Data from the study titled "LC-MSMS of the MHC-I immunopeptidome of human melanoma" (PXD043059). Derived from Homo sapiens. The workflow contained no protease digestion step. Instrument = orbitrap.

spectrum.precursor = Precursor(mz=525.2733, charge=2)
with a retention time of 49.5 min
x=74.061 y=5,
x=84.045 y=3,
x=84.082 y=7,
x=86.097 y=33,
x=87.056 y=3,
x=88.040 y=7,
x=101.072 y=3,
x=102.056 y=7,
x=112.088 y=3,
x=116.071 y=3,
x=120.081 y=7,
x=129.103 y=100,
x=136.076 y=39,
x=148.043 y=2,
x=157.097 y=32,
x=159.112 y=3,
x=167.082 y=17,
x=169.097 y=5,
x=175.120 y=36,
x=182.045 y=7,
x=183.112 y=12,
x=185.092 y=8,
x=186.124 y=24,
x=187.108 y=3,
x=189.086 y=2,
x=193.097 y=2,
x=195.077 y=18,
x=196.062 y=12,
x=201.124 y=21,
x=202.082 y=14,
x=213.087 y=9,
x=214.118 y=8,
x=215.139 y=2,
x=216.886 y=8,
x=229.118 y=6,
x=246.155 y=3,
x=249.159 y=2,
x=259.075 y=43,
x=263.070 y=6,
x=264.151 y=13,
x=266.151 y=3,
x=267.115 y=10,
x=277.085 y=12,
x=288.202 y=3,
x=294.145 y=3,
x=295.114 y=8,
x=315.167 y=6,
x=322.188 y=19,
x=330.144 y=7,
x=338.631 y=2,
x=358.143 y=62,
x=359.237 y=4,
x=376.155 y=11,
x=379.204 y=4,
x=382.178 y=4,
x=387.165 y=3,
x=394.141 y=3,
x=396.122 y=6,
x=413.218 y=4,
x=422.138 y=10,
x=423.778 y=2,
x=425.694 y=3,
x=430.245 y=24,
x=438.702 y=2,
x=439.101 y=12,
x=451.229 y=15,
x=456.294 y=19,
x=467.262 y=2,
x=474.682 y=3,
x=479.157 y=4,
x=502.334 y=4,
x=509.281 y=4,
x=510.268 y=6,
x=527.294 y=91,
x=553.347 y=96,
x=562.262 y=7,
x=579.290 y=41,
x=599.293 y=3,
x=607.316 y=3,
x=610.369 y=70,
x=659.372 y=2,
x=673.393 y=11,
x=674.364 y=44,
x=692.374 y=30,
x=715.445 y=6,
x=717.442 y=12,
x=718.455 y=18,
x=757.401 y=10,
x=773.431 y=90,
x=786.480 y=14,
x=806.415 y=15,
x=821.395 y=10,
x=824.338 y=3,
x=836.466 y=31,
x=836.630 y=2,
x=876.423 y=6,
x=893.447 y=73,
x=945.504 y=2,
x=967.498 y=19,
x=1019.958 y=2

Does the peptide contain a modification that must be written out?
No, there is none to report.

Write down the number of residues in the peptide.
9 residues long.

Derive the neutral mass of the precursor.
1048.532 Da = 2 × (m/z − 1.00728).

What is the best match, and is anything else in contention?
GVSNLQEFR
Estimated confidence: confident

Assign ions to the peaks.
imm E-H2O	84.045
imm L/I	86.097
imm N	87.056
imm Q	101.072
imm E	102.056
imm R-NH3	112.088
imm F	120.081
a2	129.103
b2	157.097
y1	175.120
int. SNL	315.167
y2	322.188
y3	451.229
y4-NH3	562.262
y4	579.290
y5-H2O	674.364
y5	692.374
y6	806.415
y7-NH3	876.423
y7	893.447

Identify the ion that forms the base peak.
The signal at m/z 129.103 is annotated a2: the first 2 residues (GV), charge 1+, minus CO.

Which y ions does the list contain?
y1, y2, y3, y4, y5, y6 and y7.